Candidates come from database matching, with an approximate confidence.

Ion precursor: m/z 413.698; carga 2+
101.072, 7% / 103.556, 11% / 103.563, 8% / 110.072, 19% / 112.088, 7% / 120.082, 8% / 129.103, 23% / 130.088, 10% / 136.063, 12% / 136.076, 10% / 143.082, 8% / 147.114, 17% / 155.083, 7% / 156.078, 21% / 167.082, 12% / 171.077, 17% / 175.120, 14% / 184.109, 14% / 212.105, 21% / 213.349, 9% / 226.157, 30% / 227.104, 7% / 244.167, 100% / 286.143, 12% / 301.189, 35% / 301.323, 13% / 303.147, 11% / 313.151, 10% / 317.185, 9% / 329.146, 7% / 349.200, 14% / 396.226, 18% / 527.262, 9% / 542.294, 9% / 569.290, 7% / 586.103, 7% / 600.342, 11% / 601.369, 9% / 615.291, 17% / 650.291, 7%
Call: PNPNTFH
Match confidence: 0.80
Other contenders: n/a
Neutral mass: 825.381 Da
Peak identities:
101.072, 7% [none] / 103.556, 11% [none] / 103.563, 8% [none] / 110.072, 19% [imm H] / 112.088, 7% [none] / 120.082, 8% [imm F] / 129.103, 23% [none] / 130.088, 10% [none] / 136.063, 12% [none] / 136.076, 10% [none] / 143.082, 8% [none] / 147.114, 17% [none] / 155.083, 7% [none] / 156.078, 21% [y1+] / 167.082, 12% [none] / 171.077, 17% [none] / 175.120, 14% [none] / 184.109, 14% [a2+] / 212.105, 21% [b2+] / 213.349, 9% [none] / 226.157, 30% [none] / 227.104, 7% [none] / 244.167, 100% [none] / 286.143, 12% [none] / 301.189, 35% [none] / 301.323, 13% [none] / 303.147, 11% [y2+] / 313.151, 10% [none] / 317.185, 9% [none] / 329.146, 7% [none] / 349.200, 14% [none] / 396.226, 18% [none] / 527.262, 9% [none] / 542.294, 9% [none] / 569.290, 7% [none] / 586.103, 7% [none] / 600.342, 11% [none] / 601.369, 9% [none] / 615.291, 17% [y5+] / 650.291, 7% [none]

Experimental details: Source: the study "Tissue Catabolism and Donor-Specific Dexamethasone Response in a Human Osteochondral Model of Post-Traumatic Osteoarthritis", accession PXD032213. The specimen is from Homo sapiens. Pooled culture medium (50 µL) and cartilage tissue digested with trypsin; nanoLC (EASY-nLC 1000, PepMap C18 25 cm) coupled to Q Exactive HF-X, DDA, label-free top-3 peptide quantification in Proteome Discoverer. Cleaved with trypsin. Instrument = Q Exactive HF-X; fragmentation = HCD.